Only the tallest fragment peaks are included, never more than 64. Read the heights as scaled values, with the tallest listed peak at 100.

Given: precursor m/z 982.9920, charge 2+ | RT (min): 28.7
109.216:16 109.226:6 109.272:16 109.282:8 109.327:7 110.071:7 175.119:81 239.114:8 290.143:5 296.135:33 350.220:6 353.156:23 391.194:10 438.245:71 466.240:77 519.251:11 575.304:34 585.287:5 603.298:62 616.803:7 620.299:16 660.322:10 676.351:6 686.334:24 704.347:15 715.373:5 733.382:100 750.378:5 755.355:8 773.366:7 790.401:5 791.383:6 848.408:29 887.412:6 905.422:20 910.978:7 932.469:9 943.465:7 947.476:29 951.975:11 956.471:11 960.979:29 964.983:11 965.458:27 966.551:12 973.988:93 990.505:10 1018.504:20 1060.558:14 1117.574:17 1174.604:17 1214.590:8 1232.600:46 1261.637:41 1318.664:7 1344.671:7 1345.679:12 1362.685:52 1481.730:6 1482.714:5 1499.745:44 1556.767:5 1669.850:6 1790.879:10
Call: [+57.0215]-THGIHTSNIVDLTQTDR
Est. probability: 60%
Alternative assignments: TH[+57.0215]GIHTSNIVDLTQTDR [15%]
Precursor neutral mass: 1963.969 Da
Peak annotations (first sequence):
- imm. H, 110.071
- y1, 175.119
- internal HT, 239.114
- y2, 290.143
- b2, 296.135
- b3, 353.156
- y3, 391.194
- a4, 438.245
- b4, 466.240
- y4, 519.251
- a5, 575.304
- b5-H2O, 585.287
- b5, 603.298
- b11 2+, 616.803
- y5, 620.299
- a6, 676.351
- b6-H2O, 686.334
- b6, 704.347
- y6-H2O, 715.373
- y6, 733.382
- y13 2+, 750.378
- b7-H2O, 773.366
- b7, 791.383
- y7, 848.408
- b8-H2O, 887.412
- b8, 905.422
- y8, 947.476
- precursor-H2O 2+, 973.988
- a9, 990.505
- b9, 1018.504
- y9, 1060.558
- b10, 1117.574
- y10, 1174.604
- b11-H2O, 1214.590
- b11, 1232.600
- y11, 1261.637
- y12-H2O, 1344.671
- b12, 1345.679
- y12, 1362.685
- y13-H2O, 1481.730
- y13-NH3, 1482.714
- y13, 1499.745
- b14-H2O, 1556.767
- y15, 1669.850
- b16, 1790.879

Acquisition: Taxonomy: Equus caballus. The protease here was trypsin. Spectra from Q Exactive HF, fragmentation method HCD.